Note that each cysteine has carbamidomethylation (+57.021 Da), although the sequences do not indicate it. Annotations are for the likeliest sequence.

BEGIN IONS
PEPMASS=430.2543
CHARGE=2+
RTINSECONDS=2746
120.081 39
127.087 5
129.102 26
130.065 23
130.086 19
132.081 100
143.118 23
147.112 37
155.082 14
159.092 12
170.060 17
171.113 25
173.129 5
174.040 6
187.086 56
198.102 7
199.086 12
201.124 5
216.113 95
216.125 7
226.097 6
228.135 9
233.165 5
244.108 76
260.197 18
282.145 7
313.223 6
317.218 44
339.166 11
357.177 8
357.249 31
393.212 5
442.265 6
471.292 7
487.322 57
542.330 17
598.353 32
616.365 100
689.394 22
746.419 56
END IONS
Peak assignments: 120.081: imm(F) | 129.102: y1-18 | 130.086: y1-17 | 143.118: a2 | 147.112: y1 | 171.113: b2 | 260.197: y2 | 357.249: y3 | 471.292: y4 | 542.330: y5 | 689.394: y6 | 746.419: y7
Rank 1: LGFANPLK, probability 99%
Modifications: none | Formula: C41H66N10O10 | Mass error: -2.7 ppm | Matched intensity: 30% | Precursor neutral mass: 858.494 Da | Order not fixed by the main ion series: none

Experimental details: Recorded for this sample: organism: Brassica napus; material: rapeseed protein isolate; extract: alkaline extraction, acid precipitation, soluble at pH 7.2, ultrafiltration 3 kDa. The proteins were cleaved with trypsin. Spectra were acquired by HCD fragmentation; the instrument was Orbitrap Exploris 480.